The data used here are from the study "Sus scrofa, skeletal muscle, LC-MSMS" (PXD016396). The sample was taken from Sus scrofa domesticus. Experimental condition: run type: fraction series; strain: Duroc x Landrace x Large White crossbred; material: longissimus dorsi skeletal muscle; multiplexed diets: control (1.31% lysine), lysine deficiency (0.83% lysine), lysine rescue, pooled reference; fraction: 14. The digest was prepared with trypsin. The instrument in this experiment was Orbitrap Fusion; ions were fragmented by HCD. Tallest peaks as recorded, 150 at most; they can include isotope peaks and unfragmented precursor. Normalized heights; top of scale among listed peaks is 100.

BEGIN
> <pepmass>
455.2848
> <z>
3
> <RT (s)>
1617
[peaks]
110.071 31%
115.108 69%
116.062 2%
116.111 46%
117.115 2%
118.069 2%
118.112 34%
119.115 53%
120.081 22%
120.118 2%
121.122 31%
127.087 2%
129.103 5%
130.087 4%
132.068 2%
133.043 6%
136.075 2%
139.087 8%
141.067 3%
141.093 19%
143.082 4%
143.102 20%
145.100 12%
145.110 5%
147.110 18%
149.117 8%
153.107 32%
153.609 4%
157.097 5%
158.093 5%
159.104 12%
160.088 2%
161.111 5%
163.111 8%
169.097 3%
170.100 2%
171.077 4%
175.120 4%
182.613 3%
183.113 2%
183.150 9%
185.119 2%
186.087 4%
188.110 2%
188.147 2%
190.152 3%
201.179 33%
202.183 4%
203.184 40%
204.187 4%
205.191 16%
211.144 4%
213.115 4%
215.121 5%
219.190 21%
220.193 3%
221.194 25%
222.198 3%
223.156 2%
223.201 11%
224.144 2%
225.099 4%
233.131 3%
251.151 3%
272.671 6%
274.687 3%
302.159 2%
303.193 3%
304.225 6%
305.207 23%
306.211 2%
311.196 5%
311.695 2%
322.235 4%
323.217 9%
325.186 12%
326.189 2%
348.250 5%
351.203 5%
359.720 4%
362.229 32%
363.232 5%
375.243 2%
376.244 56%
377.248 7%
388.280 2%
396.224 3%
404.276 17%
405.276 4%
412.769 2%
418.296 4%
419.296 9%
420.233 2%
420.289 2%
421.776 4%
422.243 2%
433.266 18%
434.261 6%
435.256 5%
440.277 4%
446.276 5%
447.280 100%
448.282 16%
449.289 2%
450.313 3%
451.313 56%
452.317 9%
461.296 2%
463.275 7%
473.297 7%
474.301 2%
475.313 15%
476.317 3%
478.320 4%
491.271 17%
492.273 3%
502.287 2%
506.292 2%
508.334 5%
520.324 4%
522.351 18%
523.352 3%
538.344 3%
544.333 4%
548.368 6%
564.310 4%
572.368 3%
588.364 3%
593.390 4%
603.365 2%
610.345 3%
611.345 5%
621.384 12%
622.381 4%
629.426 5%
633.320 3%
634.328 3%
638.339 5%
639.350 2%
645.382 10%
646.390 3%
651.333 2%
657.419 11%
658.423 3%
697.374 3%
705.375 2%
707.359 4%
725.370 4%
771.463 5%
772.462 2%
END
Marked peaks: 115.108 reporter; 116.111 reporter; 117.115 reporter; 118.112 reporter; 119.115 reporter; 120.118 reporter; 121.122 reporter; 305.207 cleaved tag; 306.211 cleaved tag iso1; 325.186 internal PLN; 326.189 internal PLN iso1; 348.250 a1; 376.244 b1; 377.248 b1 iso1; 419.296 a2; 447.280 b2; 448.282 b2 iso1; 449.289 b2 iso2; 451.313 y1; 452.317 y1 iso1; 522.351 y2; 523.352 y2 iso1; 544.333 b3; 593.390 y3; 629.426 a4; 657.419 b4; 658.423 b4 iso1; 771.463 b5; 772.462 b5 iso1
Top candidate: [iTRAQ8plex]-AAPLNAAK[iTRAQ8plex] [99%]
Precursor mass error: -8.7 ppm
Share of listed intensity explained: 43%
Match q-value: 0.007
Residues the ladder does not order: none